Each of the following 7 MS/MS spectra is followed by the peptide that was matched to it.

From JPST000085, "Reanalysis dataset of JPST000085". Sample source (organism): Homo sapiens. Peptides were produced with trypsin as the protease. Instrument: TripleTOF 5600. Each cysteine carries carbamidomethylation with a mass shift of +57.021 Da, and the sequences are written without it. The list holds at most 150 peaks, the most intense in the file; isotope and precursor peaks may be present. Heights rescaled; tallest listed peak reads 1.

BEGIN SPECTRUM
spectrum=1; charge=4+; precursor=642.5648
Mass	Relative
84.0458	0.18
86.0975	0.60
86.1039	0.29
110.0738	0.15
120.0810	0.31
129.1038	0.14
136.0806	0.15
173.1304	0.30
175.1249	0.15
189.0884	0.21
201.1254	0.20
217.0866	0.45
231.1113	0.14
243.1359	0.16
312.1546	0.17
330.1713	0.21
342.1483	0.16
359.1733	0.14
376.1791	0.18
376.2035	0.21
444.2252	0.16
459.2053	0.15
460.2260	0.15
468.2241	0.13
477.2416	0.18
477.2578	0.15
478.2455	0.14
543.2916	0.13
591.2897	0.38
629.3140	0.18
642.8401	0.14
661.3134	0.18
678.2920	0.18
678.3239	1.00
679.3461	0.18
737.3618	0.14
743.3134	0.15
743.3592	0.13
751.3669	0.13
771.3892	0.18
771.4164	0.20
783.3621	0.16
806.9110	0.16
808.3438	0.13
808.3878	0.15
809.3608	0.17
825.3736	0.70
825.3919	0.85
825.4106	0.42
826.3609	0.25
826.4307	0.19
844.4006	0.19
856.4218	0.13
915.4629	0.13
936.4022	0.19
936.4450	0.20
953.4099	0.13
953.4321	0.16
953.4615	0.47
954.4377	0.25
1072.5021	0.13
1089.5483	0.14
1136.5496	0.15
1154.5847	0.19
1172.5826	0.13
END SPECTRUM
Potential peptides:
1. ISELEFHTDKVDSIQFSNTSNR - 90%
PTMs: none | Protein: PH-interacting protein (PHIP, Q8WWQ0)
Matched peaks:
y(3) +SNR	376.20
y(4) +T	477.24
y(5) +N	591.29
y(6) +S	678.32
y(7) +F	825.39
y(8) +Q	953.46
b(2) +IS	201.13
b(3) +E	330.17
b(7)	856.42
b(9) +TD	1072.50
b(13)^2	751.37
y(3)-NH3	359.17
y(4)-NH3	460.23
y(8)-H2O^2	468.22
y(10)-NH3	1136.55
b(3)-H2O	312.15
a(2)	173.13
internal TS	189.09
internal EL	243.14
Imm-E-H2O	84.05
Imm-L/I	86.10
Imm-H	110.07
Imm-F	120.08

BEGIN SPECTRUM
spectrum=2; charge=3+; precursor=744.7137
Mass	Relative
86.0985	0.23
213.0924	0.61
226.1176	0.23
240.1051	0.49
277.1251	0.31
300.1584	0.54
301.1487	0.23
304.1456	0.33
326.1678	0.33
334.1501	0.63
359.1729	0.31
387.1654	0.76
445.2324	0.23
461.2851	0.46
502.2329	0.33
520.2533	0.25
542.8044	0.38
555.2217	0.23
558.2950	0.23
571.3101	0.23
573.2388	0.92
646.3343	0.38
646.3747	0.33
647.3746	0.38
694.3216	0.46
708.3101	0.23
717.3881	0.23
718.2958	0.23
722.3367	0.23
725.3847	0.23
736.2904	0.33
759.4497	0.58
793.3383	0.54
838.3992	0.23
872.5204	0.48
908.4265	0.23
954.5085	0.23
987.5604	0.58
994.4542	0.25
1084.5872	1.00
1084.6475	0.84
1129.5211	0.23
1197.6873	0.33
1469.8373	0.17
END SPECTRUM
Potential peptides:
1. (pyro)-QQFEGYGLEIPDILNASNLK - 90%
PTMs: cyclisation to pyroglutamate on the N-terminus | Protein: Translation machinery-associated protein 16 (TMA16, Q96EY4)
Matched peaks:
y(7)	759.45
y(8) +I	872.52
y(9) +D	987.56
y(10) +P	1084.59
y(10)^2	542.80
y(11) +I	1197.69
b(3) +(pyro)-QQF	387.17
b(5) +EG	573.24
b(6) +Y	736.29
b(5)-H2O	555.22
b(6)-H2O	718.30
a(3)	359.17
internal GLE	300.16
Imm-L/I	86.10

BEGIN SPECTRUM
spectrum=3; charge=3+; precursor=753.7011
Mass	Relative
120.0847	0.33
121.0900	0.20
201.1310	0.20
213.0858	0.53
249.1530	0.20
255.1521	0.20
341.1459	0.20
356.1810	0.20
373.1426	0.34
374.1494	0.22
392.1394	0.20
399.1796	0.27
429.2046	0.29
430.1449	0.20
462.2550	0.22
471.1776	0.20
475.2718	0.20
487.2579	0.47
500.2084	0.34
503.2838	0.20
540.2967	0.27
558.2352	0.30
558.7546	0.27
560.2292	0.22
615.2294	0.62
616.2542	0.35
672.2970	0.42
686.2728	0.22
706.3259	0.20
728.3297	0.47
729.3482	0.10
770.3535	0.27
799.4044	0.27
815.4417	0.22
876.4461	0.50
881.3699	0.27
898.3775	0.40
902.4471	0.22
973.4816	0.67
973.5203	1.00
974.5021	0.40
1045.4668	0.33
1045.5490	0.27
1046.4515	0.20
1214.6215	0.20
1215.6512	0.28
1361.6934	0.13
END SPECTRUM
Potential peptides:
1. WLEENPEFAVAPDWTDIVK - 90%
PTMs: none | Protein: Chromodomain-helicase-DNA-binding protein 7 (CHD7, Q9P2D1)
Matched peaks:
y(7)	876.45
y(8) +P	973.48
y(8)^2	487.26
y(11) +AVA	1214.62
y(12) +F	1361.69
b(3) +WLE	429.20
b(5) +EN	672.30
b(7) +PE	898.38
b(8) +F	1045.47
b(7)-NH3	881.37
internal ENP	341.15
internal PDWT	500.21

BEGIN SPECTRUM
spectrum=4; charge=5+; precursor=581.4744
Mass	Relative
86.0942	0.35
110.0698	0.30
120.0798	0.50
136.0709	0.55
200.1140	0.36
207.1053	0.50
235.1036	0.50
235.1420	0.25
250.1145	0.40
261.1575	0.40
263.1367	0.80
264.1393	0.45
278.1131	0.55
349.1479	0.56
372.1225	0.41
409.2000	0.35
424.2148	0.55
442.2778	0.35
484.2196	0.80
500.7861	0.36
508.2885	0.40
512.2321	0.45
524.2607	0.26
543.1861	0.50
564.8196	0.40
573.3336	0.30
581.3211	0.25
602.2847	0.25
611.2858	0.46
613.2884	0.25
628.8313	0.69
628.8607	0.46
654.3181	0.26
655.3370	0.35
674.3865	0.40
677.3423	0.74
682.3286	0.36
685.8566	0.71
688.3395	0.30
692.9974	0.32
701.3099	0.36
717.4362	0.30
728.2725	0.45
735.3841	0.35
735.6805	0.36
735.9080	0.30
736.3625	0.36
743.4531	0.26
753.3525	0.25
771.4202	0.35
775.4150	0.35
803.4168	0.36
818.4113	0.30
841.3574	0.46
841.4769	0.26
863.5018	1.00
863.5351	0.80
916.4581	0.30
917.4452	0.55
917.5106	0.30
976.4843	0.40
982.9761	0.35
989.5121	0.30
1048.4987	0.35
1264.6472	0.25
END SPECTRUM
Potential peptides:
1. AYNYVAQEVDDYHAFQTLTHIYNK - 90%
PTMs: none | Protein: UDP-glucose:glycoprotein glucosyltransferase 1 (UGGT1, Q9NYU2)
Matched peaks:
y(2) +NK	261.16
y(3) +Y	424.21
y(6) +THI	775.42
y(10)	1264.65
y(13)^2 +YHA	818.41
y(16)^2 +VDD	982.98
b(2) +AY	235.10
b(3) +N	349.15
b(5) +YV	611.29
b(6) +A	682.33
a(6)	654.32
Imm-L/I	86.09
Imm-H	110.07
Imm-F	120.08

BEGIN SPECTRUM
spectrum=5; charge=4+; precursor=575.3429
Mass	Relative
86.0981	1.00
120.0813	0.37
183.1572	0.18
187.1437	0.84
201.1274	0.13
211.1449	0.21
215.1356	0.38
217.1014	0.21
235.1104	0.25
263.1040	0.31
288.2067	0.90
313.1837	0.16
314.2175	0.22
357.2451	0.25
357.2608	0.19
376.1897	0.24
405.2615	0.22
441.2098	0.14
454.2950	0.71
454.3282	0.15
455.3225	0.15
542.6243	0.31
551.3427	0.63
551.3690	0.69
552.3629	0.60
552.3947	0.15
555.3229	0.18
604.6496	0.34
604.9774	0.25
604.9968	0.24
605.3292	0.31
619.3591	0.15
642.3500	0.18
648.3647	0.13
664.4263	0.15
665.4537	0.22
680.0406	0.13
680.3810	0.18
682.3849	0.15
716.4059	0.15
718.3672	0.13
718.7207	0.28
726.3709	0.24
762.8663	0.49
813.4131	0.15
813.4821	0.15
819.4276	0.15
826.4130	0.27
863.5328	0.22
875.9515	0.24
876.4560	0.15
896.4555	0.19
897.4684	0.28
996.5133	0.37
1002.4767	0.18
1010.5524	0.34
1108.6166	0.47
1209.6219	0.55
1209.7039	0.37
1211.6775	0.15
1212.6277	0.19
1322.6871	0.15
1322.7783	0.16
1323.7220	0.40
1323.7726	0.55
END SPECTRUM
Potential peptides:
1. TLVAVERPLDDIIAQLPPPIK - 90%
PTMs: none | Protein: U3 small nucleolar RNA-associated protein 4 homolog (UTP4, Q969X6)
Matched peaks:
y(3) +PIK	357.25
y(4) +P	454.30
y(5) +P	551.34
y(6) +L	664.43
y(8) +AQ	863.53
b(2) +TL	215.14
b(11)	1209.62
b(11)^2	605.33
b(12) +I	1322.69
a(2)	187.14
internal IAQ	313.18
Imm-L/I	86.10

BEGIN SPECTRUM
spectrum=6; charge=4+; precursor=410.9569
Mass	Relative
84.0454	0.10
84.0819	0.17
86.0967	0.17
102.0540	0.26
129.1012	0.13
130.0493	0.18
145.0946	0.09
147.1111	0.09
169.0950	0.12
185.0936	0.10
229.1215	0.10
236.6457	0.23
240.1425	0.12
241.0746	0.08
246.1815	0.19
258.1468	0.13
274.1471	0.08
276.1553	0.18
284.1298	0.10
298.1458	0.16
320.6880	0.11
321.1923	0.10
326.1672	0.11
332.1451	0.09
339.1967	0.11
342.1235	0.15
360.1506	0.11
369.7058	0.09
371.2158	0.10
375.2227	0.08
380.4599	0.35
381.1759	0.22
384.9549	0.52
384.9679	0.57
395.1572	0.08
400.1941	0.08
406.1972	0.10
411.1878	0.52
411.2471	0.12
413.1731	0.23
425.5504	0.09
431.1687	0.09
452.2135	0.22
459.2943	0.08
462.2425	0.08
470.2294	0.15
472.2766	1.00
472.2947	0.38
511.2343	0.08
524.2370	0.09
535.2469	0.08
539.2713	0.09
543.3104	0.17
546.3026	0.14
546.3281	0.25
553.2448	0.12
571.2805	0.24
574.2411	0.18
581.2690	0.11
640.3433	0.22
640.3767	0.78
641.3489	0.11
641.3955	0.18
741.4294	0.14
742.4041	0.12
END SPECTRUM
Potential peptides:
1. (ac)-SETAPAETATPAPVEK - 99%
PTMs: acetylation on the N-terminus | Protein: Histone H1.5 (H1-5, P16401)
Matched peaks:
y(1) +K	147.11
y(2) +E	276.16
y(3) +V	375.22
y(4) +P	472.28
y(4)^2	236.65
y(5) +A	543.31
y(6) +P	640.38
y(6)^2	320.69
y(7)^2 +T	371.22
b(1) +(ac)-S	130.05
b(4) +ETA	431.17
y(1)-H2O	129.10
y(2)-H2O	258.15
b(3)-H2O	342.12
b(4)-H2O	413.17
a(1)	102.05
a(3)	332.15
Imm-E-H2O	84.05
Imm-K-NH3	84.08

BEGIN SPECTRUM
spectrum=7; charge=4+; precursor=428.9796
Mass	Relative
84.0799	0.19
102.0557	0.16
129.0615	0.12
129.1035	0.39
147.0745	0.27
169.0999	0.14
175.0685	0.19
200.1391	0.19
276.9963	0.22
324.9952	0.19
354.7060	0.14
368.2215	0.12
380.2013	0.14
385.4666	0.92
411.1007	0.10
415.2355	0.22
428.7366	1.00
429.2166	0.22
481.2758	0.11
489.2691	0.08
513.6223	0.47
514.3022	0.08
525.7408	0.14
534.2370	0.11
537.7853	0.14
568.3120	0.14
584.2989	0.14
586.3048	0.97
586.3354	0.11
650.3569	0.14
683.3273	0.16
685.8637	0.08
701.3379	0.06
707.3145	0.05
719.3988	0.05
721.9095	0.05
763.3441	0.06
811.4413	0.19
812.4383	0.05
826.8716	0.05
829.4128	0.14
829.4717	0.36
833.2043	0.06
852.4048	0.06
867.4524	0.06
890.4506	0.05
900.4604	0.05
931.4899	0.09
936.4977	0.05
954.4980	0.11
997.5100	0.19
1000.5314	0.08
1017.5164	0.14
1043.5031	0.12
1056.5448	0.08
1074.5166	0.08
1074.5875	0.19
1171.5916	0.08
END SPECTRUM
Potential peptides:
1. SSPAAKPGSTPSRPSSAK - 90%
PTMs: none | Protein: Microtubule-associated protein RP/EB family member 2 (MAPRE2, Q15555)
Matched peaks:
y(5)	489.27
y(8)^2 +PSR	415.24
y(10) +ST	1017.52
y(11)^2 +G	537.79
y(12) +P	1171.59
y(12)^2	586.30
y(13)^2 +K	650.36
y(14)^2 +A	685.86
y(16)^3 +PA	513.62
b(2) +SS	175.07
y(1)-H2O	129.10
y(2)-H2O	200.14
y(8)-H2O	811.44
y(11)-H2O	1056.54
a(2)	147.07
Imm-K-NH3	84.08
y(8)-H2O 13C	812.44